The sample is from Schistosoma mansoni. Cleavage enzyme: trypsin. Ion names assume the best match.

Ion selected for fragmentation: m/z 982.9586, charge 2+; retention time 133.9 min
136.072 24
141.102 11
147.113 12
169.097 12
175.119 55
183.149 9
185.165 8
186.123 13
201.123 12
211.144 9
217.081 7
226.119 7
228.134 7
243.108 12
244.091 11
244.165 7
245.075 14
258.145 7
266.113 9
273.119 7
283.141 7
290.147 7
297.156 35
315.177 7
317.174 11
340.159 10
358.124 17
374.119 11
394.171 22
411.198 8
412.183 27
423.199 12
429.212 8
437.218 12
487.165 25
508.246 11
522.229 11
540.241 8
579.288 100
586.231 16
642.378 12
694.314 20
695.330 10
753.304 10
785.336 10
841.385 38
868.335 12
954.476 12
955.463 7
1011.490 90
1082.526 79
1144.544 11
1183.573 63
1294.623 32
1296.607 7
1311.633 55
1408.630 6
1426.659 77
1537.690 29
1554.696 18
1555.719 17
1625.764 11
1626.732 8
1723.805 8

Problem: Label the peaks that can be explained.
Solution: 141.102 = internal PA-CO; 169.097 = internal PA; 175.119 = y1; 243.108 = b3; 244.091 = internal QD; 273.119 = y2-NH3; 283.141 = internal ANP; 290.147 = y2; 297.156 = internal PAQ; 340.159 = b4; 394.171 = b5-NH3; 411.198 = b5; 412.183 = internal PAQD; 437.218 = y3; 508.246 = y4; 522.229 = b6-NH3; 540.241 = internal PAQDQ; 579.288 = y5; 694.314 = y6; 841.385 = y7; 954.476 = y8; 1011.490 = y9; 1082.526 = y10; 1183.573 = y11; 1311.633 = y12; 1426.659 = y13; 1537.690 = y14-NH3; 1625.764 = y15

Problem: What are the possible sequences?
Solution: GANPAQDQTAGLFDAAFDR [99%]

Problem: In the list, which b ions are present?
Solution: b3, b4 and b5.